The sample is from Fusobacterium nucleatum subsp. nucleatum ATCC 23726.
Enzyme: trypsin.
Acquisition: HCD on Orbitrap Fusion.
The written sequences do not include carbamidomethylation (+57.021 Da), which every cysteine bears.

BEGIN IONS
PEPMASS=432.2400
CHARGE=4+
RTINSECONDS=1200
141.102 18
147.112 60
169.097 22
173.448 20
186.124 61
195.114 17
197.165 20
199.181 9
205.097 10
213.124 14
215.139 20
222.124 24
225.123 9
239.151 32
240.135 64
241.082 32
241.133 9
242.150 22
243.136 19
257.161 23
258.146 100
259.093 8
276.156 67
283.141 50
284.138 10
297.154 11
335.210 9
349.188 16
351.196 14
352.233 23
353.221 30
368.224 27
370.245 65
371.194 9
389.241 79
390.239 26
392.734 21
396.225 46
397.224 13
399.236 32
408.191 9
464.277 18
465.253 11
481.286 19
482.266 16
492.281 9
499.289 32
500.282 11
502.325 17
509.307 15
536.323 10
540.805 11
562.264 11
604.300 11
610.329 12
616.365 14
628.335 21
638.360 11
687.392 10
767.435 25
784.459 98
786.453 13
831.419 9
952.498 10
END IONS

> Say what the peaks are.
147.112: y1, 276.156: y2, 389.241: y3, 502.325: y4, 616.365: y5, 784.459: y7, 392.734: y7++, 257.161: b2, 370.245: b3, 499.289: b4, 628.335: b5, 258.146: y2-H2O, 767.435: y7-NH3, 540.805: y10-H2O++, 239.151: b2-H2O, 240.135: b2-NH3, 352.233: b3-H2O, 353.221: b3-NH3, 482.266: b4-NH3, 604.300: b11-NH3++, 141.102: int(PA-CO), 169.097: int(PA), 186.124: int(GK), 215.139: int(LE-CO), 225.123: int(LE-H2O), 241.082: int(EE-H2O), 242.150: int(QL), 243.136: int(LE), 259.093: int(EE), 283.141: int(PAN), 371.194: int(QLE), 396.225: int(PANI), 509.307: int(PANII)

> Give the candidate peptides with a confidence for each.
KQLEEEGKPANIIEK - 0.99